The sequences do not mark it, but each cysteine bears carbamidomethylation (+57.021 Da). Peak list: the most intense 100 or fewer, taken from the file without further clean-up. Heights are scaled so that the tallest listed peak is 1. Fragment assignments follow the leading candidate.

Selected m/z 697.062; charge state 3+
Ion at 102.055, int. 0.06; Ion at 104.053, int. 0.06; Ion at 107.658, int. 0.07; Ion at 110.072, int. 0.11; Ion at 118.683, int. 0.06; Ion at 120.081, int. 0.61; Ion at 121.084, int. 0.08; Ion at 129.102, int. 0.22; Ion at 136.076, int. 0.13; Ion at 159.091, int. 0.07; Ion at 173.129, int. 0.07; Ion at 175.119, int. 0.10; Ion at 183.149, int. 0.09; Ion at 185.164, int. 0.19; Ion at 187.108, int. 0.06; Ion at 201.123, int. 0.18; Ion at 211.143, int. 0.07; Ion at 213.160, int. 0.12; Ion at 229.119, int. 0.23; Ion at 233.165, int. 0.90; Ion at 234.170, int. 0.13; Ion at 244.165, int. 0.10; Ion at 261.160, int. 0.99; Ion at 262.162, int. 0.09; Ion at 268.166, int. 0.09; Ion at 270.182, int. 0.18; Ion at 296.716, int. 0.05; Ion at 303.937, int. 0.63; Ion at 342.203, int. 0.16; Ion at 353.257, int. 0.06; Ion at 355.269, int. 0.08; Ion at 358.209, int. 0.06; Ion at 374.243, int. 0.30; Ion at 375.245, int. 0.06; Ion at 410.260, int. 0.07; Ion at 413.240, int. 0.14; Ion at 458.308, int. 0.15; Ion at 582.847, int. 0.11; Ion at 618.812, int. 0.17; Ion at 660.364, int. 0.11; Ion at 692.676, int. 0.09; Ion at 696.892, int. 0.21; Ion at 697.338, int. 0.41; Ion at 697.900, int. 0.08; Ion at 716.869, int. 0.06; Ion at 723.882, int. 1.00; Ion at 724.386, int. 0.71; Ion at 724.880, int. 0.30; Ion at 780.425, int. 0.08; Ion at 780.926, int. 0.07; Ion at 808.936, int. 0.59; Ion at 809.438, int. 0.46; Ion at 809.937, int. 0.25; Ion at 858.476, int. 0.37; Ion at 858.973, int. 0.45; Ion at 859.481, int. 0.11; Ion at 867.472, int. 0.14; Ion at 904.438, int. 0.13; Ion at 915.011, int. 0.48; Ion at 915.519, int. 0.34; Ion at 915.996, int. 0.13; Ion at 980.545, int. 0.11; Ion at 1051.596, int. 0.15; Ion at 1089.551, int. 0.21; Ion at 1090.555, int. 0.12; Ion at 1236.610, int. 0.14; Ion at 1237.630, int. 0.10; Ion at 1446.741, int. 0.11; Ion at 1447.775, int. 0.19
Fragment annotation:
ion	m/z
y(1) +R	175.119
y(4) +ALV	458.308
y(6) +SD	660.364
y(8) +ED	904.438
y(10) +GK	1089.551
y(11) +F	1236.610
y(11) 2+	618.812
y(13) +PL	1446.741
y(13) 2+	723.882
y(14) 2+ +L	780.425
y(15) 2+ +G	808.936
y(16) 2+ +V	858.476
y(17) 2+ +L	915.011
b(2) +LF	261.160
b(3) +L	374.243
a(2)	233.165
int. LP-CO	183.149
int. LV-CO	185.164
int. LP	211.143
int. LV	213.160
int. GLP	268.166
int. LVG	270.182
imm(E)	102.055
imm(F)	120.081
imm(F) isotope	121.084
a(2) isotope	234.170
b(2) isotope	262.162
b(3) isotope	375.245
y(13) 2+ isotope	724.386
y(14) 2+ isotope	780.926
y(15) 2+ isotope	809.438
y(15) 2+ 2nd isotope	809.937
y(16) 2+ isotope	858.973
y(16) 2+ 2nd isotope	859.481
y(17) 2+ isotope	915.519
y(10) isotope	1090.555
Suggested sequence: LFLVGLPLFGKEDSDALVR (prob. 0.99)
Chemical formula: C98H157N23O27
Calculated mass: 2088.1619 Da
Share of listed intensity explained: 68%
Source protein: Mast/stem cell growth factor receptor Kit (Kit, P05532)
Residues: 118-136
Neutral mass: 2088.164 Da

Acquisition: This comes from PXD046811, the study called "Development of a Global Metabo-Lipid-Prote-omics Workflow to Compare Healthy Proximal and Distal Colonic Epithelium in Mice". Taxonomy: Mus musculus. Sample details: genotype: wild type; health: healthy. The protease used was trypsin. Data were collected with HCD fragmentation on Q Exactive HF-X.